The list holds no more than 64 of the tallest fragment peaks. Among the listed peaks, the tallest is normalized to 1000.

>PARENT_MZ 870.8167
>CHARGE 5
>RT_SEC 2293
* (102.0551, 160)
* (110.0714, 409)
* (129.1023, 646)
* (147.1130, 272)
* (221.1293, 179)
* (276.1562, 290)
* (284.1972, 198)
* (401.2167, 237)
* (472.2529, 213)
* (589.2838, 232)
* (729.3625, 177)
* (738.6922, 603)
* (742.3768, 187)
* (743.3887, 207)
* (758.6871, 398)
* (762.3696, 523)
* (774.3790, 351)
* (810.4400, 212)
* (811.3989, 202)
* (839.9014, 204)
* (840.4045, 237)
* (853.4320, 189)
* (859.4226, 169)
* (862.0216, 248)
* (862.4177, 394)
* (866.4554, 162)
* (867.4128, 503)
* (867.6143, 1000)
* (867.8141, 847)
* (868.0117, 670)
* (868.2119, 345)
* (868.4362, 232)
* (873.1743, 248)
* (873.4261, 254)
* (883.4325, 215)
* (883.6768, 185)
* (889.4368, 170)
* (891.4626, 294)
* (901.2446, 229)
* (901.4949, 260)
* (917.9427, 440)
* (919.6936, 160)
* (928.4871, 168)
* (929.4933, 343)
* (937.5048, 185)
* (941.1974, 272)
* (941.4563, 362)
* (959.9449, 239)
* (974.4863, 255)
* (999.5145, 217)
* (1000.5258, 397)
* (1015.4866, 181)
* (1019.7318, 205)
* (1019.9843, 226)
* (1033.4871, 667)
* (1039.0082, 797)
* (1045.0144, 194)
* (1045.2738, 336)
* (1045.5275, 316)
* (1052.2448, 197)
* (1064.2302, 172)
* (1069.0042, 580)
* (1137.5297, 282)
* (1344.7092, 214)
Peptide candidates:
  RETASFEALRPSSDMVGLEHAFNLATRENEEWSPSEEK 90%
Mods: none | Elemental formula: C186H285N53O66S | Calculated mass: 4349.0295 Da | Explained intensity: 54% | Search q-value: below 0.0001 | Species: Akkermansia muciniphila | Observed mass: 4349.047 Da
Fragment annotation: 102.0551 Imm-E | 110.0714 Imm-H | 129.1023 y(1)-H2O | 147.1130 y(1) | 276.1562 y(2) | 589.2838 y(5) | 738.6922 b(20)^3 | 758.6871 y(19)^3 | 762.3696 b(21)^3 | 774.3790 b(14)^2 | 811.3989 b(22)^3 | 839.9014 b(15)^2 | 840.4045 b(15)^2 13C | 867.4128 p-NH3^5 | 867.6143 p-NH3^5 13C | 867.8141 p-NH3^5 13C2 | 868.0117 p-NH3^5 13C3 | 889.4368 b(16)^2 | 917.9427 b(17)^2 | 959.9449 y(16)^2 | 974.4863 b(18)^2 | 1033.4871 y(17)^2 | 1039.0082 b(19)^2 | 1069.0042 y(18)^2 | 1137.5297 y(19)^2
Looks chimeric with: GILLTEIASVNGVAPER, charge 2, m/z 869.99; its peaks: 284.1972 b(3) | 401.2167 y(3) | 472.2529 y(4) | 928.4871 y(9)

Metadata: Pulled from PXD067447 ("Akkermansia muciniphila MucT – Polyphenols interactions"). The biological material was derived from Akkermansia muciniphila ATCC BAA-835. The sample: strain: MucT (ATCC BAA-835); material: cells; medium: basal medium; treatment: vehicle control; time: 21 h. Digestion was done with trypsin. The spectra come from Orbitrap Exploris 480, and fragmentation was by HCD.